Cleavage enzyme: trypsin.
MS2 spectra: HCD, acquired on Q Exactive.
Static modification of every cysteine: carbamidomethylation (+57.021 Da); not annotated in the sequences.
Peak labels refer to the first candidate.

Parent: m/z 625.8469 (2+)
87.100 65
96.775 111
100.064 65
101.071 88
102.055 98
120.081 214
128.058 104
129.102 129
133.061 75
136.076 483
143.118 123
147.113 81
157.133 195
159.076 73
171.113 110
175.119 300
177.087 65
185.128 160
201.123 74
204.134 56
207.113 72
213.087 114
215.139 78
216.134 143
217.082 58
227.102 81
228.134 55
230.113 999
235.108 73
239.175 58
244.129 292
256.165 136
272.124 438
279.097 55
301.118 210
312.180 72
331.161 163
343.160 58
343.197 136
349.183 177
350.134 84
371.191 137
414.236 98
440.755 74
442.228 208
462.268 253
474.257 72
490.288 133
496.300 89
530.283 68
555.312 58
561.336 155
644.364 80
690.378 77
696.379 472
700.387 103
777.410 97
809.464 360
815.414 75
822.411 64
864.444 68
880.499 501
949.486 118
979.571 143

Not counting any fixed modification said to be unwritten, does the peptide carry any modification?
Yes, it has deamidation on N1.

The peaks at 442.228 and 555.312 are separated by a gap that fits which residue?
Observed difference: 113.084. Matching residue: leucine or isoleucine (L/I). Residue mass: 113.084.

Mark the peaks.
{"y8": 880.499, "y6": 696.379, "b3": 272.124, "y7": 809.464, "y1": 175.119, "a3": 244.129, "b5": 442.228, "y9": 979.571, "b4": 371.191, "internal GVV": 256.165, "a4": 343.197, "y9^2": 490.288, "Imm-E": 102.055, "a5": 414.236, "y4": 496.300, "y8^2": 440.755, "y2": 312.180, "b11-NH3^2": 530.283, "b6": 555.312}

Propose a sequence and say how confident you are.
N[Deamidated]GVVALAEALHR, 98%

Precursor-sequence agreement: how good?
The calculated m/z equals 625.8462; accordingly, the error equals +1.1 ppm.

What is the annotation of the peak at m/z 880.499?
The ion at m/z 880.499 is y8, corresponding to the last 8 residues (ALAEALHR), charge 1+.

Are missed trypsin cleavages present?
Zero missed sites.